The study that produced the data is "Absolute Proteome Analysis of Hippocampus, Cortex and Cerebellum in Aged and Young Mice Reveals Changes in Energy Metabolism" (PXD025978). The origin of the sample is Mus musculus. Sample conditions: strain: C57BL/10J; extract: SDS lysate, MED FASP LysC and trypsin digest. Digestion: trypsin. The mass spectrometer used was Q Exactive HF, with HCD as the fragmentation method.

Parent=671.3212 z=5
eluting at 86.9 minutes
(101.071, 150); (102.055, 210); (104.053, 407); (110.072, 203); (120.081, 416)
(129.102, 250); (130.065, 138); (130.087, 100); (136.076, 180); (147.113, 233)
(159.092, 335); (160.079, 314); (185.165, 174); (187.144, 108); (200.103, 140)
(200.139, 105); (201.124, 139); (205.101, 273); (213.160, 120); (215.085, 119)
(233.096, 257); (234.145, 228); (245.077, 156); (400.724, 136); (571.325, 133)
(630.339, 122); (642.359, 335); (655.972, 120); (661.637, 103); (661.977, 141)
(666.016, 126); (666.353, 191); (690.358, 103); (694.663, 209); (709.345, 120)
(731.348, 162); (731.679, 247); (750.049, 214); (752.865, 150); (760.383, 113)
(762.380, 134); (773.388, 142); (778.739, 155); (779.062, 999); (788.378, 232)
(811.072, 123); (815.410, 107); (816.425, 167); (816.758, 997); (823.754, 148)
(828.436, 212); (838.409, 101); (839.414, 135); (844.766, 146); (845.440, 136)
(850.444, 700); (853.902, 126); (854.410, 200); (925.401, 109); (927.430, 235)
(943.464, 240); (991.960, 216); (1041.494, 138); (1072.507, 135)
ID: SVRLDAWDEAQVEFMASHGNEAARATFESK
Probability correct: 90%
From protein: ArfGAP with dual PH domains 1 (Adap1, E9PY16)
Residues: 59-88
Neutral mass: 3351.570 Da
Order not fixed by the main ion series: S1-D5, A10-Q11, H18-E28
Peak labels: 101.071 [imm(Q)]; 102.055 [imm(E)]; 104.053 [imm(M)]; 110.072 [imm(H)]; 120.081 [imm(F)]; 129.102 [y1-H2O]; 130.087 [y1-NH3]; 147.113 [y1]; 159.092 [imm(W)]; 234.145 [y2]; 571.325 [b5]; 642.359 [b6]; 661.637 [y18+++]; 661.977 [y18+++ isotope]; 694.663 [y19+++]; 709.345 [y13++]; 752.865 [y14++]; 788.378 [y15++]; 828.436 [b7]; 853.902 [y16++]; 854.410 [y16++ isotope]; 927.430 [y17++]; 943.464 [b8]; 991.960 [y18++]; 1041.494 [y19++]; 1072.507 [b9]